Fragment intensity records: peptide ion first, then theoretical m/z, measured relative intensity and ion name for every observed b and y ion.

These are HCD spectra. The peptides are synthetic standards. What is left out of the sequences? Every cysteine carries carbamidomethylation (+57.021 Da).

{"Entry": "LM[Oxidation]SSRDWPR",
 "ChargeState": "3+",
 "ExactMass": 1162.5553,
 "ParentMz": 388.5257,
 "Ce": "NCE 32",
 "x": [452.225, 458.251, 525.743, 175.119, 272.172, 408.709, 573.278, 365.193, 261.127, 136.589],
 "int": [100, 82, 40, 31, 27, 15, 13, 3, 2, 1],
 "ion": ["y7 2+", "y3", "y8 2+", "y1", "y2", "y6 2+", "y4", "y5 2+", "b2", "y2 2+"]}

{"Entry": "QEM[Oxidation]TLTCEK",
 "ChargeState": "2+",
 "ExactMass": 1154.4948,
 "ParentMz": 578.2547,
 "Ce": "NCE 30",
 "x": [537.234, 751.365, 650.318, 436.186, 898.401, 147.113, 276.155, 258.108, 449.704, 1027.443, 405.144, 880.354, 1009.396, 506.192],
 "int": [100, 36, 30, 23, 17, 11, 8, 8, 7, 5, 3, 1, 1, 1],
 "ion": ["y4", "y6", "y5", "y3", "y7", "y1", "y2", "b2", "y7 2+", "y8", "b3", "b7", "b8", "b4"]}

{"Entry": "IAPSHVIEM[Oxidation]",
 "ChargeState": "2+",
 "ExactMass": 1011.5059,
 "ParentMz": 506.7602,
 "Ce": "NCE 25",
 "x": [414.700, 828.392, 185.128, 166.053, 295.096, 899.429, 450.218, 718.425, 847.467, 605.341, 408.180, 731.339, 644.307, 506.272, 424.237, 282.181, 369.213, 303.174],
 "int": [100, 63, 34, 18, 11, 9, 7, 7, 7, 6, 5, 2, 2, 1, 1, 1, 1, 1],
 "ion": ["y7 2+", "y7", "b2", "y1", "y2", "y8", "y8 2+", "b7", "b8", "b6", "y3", "y6", "y5", "b5", "b8 2+", "b3", "b4", "b6 2+"]}